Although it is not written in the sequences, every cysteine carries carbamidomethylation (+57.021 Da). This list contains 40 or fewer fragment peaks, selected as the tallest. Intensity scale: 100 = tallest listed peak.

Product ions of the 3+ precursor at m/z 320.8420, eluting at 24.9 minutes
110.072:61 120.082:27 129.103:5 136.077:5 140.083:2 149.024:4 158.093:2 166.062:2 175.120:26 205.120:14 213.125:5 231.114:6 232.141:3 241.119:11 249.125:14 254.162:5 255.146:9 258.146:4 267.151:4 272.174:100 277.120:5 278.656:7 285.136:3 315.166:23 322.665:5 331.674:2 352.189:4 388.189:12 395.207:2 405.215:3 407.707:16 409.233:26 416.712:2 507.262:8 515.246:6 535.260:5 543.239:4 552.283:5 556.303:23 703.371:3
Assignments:
- y1, 175.120
- y2, 272.174
- y3, 409.233
- y3(2+), 205.120
- y4, 556.303
- y4(2+), 278.656
- y5, 703.371
- y5(2+), 352.189
- y6(2+), 416.712
- b2, 258.146
- b3, 405.215
- b4, 552.283
- y1-NH3, 158.093
- y2-H2O, 254.162
- y2-NH3, 255.146
- y6-H2O(2+), 407.707
- b2-NH3, 241.119
- b3-NH3, 388.189
- b4-NH3, 535.260
- p-NH3(3+), 315.166
- internal EF-CO, 249.125
- internal EF, 277.120
- internal FH, 285.136
- immonium H, 110.072
- immonium F, 120.082
Ranked matches:
#1 KEFFHPR (prob. 0.99)
Calculated monoisotopic mass: 959.4977 Da
Precursor error: +6.7 ppm
Cleavages seen: 6 of 6
Taxon: Homo sapiens
Precursor neutral mass: 959.504 Da

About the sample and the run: This sample is of Homo sapiens origin. Fragmented using HCD.